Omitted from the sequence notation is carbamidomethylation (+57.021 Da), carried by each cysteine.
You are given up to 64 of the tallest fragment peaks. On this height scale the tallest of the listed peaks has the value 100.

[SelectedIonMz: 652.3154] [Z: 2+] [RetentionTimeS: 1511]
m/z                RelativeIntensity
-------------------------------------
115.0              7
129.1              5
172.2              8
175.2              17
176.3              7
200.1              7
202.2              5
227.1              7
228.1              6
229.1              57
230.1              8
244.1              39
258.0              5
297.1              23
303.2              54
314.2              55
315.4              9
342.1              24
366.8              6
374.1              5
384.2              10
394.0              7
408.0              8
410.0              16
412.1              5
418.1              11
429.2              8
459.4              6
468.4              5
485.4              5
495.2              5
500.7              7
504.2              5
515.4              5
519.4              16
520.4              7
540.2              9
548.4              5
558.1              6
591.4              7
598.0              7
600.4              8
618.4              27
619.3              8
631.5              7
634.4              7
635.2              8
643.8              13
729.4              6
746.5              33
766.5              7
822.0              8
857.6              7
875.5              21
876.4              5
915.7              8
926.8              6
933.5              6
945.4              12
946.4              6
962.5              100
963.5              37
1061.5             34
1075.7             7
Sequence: GGNISEQVTDQR (99%)
Modified residues: none
Mass error: -0.1 ppm
Backbone bonds with an ion: 10 of 11
Ion assignments:
* 115.0 = b2
* 175.2 = y1
* 229.1 = b3
* 303.2 = y2
* 314.2 = a4
* 342.1 = b4
* 412.1 = b5-NH3
* 418.1 = y3
* 429.2 = b5
* 519.4 = y4
* 520.4 = y4 iso1
* 540.2 = b6-H2O
* 600.4 = y5-H2O
* 618.4 = y5
* 619.3 = y5 iso1
* 729.4 = y6-NH3
* 746.5 = y6
* 857.6 = y7-H2O
* 875.5 = y7
* 876.4 = y7 iso1
* 945.4 = y8-NH3
* 946.4 = y8-NH3 iso1
* 962.5 = y8
* 963.5 = y8 iso1
* 1075.7 = y9

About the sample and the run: The sample under study is from Methylorubrum extorquens PA1. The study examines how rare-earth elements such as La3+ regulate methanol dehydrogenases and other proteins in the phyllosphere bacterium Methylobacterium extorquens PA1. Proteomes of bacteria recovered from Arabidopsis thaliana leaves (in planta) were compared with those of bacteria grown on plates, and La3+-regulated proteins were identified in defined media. Sample conditions: strain: PA1; material: bacterial cells. The protease here was trypsin. Mass spectrometer Orbitrap Fusion, fragmentation HCD. Fragment masses are of low resolution, good to about 0.5 m/z.